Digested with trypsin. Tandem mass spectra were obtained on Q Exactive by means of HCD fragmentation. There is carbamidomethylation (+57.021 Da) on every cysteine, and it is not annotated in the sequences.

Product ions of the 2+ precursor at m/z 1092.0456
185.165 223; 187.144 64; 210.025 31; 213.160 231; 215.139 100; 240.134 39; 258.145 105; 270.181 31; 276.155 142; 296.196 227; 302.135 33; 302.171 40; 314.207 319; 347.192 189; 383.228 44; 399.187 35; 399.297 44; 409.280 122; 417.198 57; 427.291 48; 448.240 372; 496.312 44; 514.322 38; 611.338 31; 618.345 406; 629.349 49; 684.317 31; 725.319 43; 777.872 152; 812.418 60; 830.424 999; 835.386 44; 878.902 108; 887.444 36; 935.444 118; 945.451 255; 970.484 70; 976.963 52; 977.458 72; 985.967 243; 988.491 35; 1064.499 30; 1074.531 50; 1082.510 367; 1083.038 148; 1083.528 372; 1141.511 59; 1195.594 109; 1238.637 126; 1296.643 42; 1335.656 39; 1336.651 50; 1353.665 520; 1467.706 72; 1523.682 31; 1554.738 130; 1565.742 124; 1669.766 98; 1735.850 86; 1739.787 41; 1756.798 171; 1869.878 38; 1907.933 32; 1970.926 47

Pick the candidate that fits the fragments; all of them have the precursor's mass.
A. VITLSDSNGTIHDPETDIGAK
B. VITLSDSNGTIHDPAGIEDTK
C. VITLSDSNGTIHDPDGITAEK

C: VITLSDSNGTIHDPDGITAEK. Tally of matched b and y ions: 25 for A, 25 for B and 32 for C.

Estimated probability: 99%
Ion assignments:
185.165: a2
187.144: internal-IT-CO
213.160: b2
215.139: internal-IT
258.145: y2-H2O
276.155: y2
296.196: b3-H2O
302.135: internal-TAE
302.171: internal-TLS
314.207: b3
347.192: y3
399.297: a4
409.280: b4-H2O
417.198: internal-TLSD
427.291: b4
448.240: y4
496.312: b5-H2O
514.322: b5
611.338: b6-H2O
618.345: y6
629.349: b6
777.872: y15^2
812.418: b8-H2O
830.424: b8
835.386: y16^2
878.902: y17^2
887.444: b9
935.444: y18^2
945.451: y9
970.484: b10-H2O
976.963: y19-H2O^2
977.458: y19-NH3^2
985.967: y19^2
988.491: b10
1064.499: y10-H2O
1082.510: y10
1083.038: precursor-H2O^2
1083.528: precursor-NH3^2
1195.594: y11
1238.637: b12
1296.643: y12
1335.656: b13-H2O
1336.651: b13-H2O M+1
1353.665: b13
1467.706: y14
1554.738: y15
1565.742: b15
1669.766: y16
1735.850: b17
1756.798: y17
1869.878: y18
1907.933: b19
1970.926: y19